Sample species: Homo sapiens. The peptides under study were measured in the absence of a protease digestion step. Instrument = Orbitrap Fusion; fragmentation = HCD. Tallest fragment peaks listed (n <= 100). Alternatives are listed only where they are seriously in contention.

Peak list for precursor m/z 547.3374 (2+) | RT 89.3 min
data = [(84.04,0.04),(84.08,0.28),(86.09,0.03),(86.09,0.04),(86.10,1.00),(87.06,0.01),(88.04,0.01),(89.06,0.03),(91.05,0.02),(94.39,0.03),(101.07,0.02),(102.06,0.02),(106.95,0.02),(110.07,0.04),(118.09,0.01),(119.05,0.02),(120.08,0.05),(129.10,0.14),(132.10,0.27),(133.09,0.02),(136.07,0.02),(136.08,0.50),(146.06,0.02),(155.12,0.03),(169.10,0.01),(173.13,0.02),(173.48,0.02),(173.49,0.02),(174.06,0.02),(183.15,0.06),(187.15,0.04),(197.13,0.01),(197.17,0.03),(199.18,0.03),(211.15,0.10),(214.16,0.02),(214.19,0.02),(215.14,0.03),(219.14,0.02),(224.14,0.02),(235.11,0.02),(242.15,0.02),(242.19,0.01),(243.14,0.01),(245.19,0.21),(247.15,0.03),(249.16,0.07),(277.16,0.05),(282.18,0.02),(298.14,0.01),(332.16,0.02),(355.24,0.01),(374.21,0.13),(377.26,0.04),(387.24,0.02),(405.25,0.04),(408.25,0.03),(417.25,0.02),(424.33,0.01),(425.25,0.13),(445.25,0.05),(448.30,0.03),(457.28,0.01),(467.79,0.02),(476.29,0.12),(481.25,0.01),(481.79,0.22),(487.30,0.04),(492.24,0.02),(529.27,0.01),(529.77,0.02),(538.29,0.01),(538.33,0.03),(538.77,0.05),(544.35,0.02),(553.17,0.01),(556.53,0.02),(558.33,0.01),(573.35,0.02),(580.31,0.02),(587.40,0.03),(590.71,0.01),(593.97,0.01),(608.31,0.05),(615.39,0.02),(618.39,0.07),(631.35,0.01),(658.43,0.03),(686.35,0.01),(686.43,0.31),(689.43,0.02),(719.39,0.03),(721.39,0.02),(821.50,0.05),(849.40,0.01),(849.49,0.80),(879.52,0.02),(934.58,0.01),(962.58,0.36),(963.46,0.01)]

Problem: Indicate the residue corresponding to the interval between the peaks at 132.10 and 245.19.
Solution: Here the gap is 113.09, a match for leucine or isoleucine (L/I) with its residue mass of 113.08.

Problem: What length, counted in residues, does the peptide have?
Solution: Residue count: 9.

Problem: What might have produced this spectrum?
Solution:
1. KIYAPLYLI: secure

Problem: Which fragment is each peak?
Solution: 84.08 is immonium K-NH3, 86.10 is immonium L/I, 132.10 is y1, 136.08 is immonium Y, 169.10 is internal-AP, 183.15 is internal-PL-CO, 211.15 is internal-PL, 214.19 is a2, 235.11 is internal-YA, 242.19 is b2, 245.19 is y2, 249.16 is internal-IY-CO, 277.16 is internal-IY, 282.18 is internal-APL, 332.16 is internal-YAP, 374.21 is internal-PLY, 377.26 is a3, 387.24 is b3-H2O, 405.25 is b3, 408.25 is y3, 425.25 is b7^2, 445.25 is internal-IYAP, 448.30 is a4, 476.29 is b4, 481.79 is b8^2, 487.30 is internal-PLYL, 538.33 is p-H2O^2, 573.35 is b5, 618.39 is y5, 658.43 is a6, 686.43 is b6, 689.43 is y6, 821.50 is a7, 849.49 is b7, 934.58 is a8, 962.58 is b8

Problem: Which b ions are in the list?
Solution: b2, b3, b4, b5, b6, b7 and b8.

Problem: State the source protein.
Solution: Transmembrane protein 135 (TMEM135, Q86UB9), residues 40 to 48.